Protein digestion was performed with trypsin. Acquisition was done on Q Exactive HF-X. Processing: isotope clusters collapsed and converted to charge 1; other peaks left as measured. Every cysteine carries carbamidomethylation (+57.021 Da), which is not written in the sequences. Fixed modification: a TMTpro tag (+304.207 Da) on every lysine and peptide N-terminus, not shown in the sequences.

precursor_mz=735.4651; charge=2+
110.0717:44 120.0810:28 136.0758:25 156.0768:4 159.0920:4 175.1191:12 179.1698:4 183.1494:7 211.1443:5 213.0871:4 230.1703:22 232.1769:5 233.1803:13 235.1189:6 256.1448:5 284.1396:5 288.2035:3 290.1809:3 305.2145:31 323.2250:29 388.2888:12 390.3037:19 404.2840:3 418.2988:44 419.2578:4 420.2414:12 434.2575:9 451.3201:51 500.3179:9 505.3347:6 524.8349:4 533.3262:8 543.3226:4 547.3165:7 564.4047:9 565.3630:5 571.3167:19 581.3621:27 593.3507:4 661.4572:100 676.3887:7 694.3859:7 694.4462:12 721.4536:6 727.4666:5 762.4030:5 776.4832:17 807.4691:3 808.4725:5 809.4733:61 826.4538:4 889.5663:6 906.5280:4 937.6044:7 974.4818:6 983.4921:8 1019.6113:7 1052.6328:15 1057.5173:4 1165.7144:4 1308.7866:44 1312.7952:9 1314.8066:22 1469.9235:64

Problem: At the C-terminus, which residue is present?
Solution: Lysine, written K.

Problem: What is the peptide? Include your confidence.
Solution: IYIDPLK
Est. probability: 99%

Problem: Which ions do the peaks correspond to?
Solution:
451.3201: y1 +K
564.4047: y2 +L
661.4572: y3 +P
776.4832: y4 +D
889.5663: y5 +I
1052.6328: y6 +Y
418.2988: b1 +I
581.3621: b2 +Y
694.4462: b3 +I
809.4733: b4 +D
906.5280: b5 +P
1019.6113: b6 +L
390.3037: a1
1469.9235: prec
183.1494: PL-28 internal
211.1443: PL internal
213.0871: DP internal
136.0758: imm Y
305.2145: tag ion

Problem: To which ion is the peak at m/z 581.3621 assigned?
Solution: m/z: 581.3621 | Ion: b2 | Description: the first 2 residues (IY), charge 1+